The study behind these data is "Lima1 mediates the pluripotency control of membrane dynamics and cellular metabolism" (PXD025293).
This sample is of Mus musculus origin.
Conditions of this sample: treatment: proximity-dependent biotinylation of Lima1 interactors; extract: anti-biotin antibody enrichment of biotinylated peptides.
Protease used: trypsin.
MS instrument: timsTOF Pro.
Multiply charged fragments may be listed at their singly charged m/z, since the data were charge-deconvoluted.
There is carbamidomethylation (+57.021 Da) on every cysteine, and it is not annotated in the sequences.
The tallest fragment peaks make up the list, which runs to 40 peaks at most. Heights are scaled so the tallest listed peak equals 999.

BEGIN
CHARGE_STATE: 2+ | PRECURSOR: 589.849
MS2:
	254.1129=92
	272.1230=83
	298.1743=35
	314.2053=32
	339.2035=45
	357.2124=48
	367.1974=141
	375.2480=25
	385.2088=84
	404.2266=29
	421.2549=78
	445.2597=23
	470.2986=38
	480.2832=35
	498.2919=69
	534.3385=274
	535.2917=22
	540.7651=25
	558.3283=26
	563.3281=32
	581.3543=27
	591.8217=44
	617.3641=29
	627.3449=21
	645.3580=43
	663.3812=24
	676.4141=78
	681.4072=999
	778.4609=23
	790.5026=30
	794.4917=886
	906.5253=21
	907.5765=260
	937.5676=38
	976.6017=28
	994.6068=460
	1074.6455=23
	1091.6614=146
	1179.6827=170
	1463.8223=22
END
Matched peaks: y3 = 421.25, y4 = 534.34, y5 = 681.41, y6 = 794.49, y7 = 907.58, y8 = 994.61, y9 = 1091.66, b3 = 272.12, b4 = 385.21, b5 = 498.29, b6 = 645.36, y3-NH3 = 404.23, y8-H2O = 976.60, b3-H2O = 254.11, b4-H2O = 367.20, b5-H2O = 480.28, b6-H2O = 627.34, a4 = 357.21, a5 = 470.30, a6 = 617.36, int. PSL = 298.17, int. SLL = 314.21, int. PSLLF = 558.33
Top candidate: SPSLLFIFVR
Confidence: 0.99
Explained intensity: 85%
Bond coverage: 7 of 9
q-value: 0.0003
Measured neutral mass: 1177.683 Da
Order not shown by the fragments: F8-R10